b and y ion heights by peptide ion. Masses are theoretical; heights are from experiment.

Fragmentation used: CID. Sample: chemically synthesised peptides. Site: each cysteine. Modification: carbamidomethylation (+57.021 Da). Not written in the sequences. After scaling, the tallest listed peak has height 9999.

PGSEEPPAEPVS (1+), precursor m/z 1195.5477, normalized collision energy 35
500.199 200 b_5 | 597.251 300 b_6
599.304 200 y_6 | 696.356 7099 y_7
765.341 1100 b_8 | 825.399 300 y_8
894.384 9999 b_9 | 991.437 100 b_10
1090.505 2700 b_11

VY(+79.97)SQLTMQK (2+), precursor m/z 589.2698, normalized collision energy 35
275.171 400 y_2 | 343.105 5400 b_2
374.705 200 y_6 2+ | 406.212 1800 y_3
418.221 200 y_7 2+ | 430.137 1100 b_3
507.260 5400 y_4 | 539.736 1200 y_8 2+
558.196 1400 b_4 | 620.344 2400 y_5
671.280 2199 b_5 | 748.402 1100 y_6
772.328 600 b_6 | 835.434 9999 y_7
903.368 500 b_7 | 1031.427 700 b_8
1078.464 1700 y_8

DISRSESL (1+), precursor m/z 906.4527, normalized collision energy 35
472.251 800 b_4 | 559.283 300 b_5
591.310 200 y_5 | 678.342 1100 y_6
688.326 2800 b_6 | 775.358 700 b_7
791.426 9999 y_7

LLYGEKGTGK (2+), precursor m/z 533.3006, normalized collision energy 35
204.134 100 y_2 | 227.175 1300 b_2
338.685 100 y_7 2+ | 362.203 500 y_4
390.239 200 b_3 | 420.217 9999 y_8 2+
447.260 100 b_4 | 476.759 2700 y_9 2+
490.298 700 y_5 | 576.303 200 b_5
619.341 400 y_6 | 676.362 3000 y_7
839.426 6801 y_8 | 862.467 200 b_8
919.488 200 b_9 | 952.510 200 y_9

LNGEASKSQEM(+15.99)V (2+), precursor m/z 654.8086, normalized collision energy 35
228.134 1714 b_2 | 265.122 2571 y_2
285.156 857 b_3 | 350.685 857 b_7 2+
369.179 857 y_6 2+ | 394.164 1714 y_3
414.198 2285 b_4 | 485.235 1428 b_5
522.223 1714 y_4 | 541.245 1428 y_10 2+
572.267 857 b_6 | 596.269 9999 b_11 2+
598.267 1428 y_11 2+ | 609.255 4284 y_5
700.362 3713 b_7 | 737.350 3713 y_6
787.394 857 b_8 | 824.382 7426 y_7
895.419 7714 y_8 | 915.453 2571 b_9
1024.462 1428 y_9 | 1044.496 4284 b_10
1081.483 5712 y_10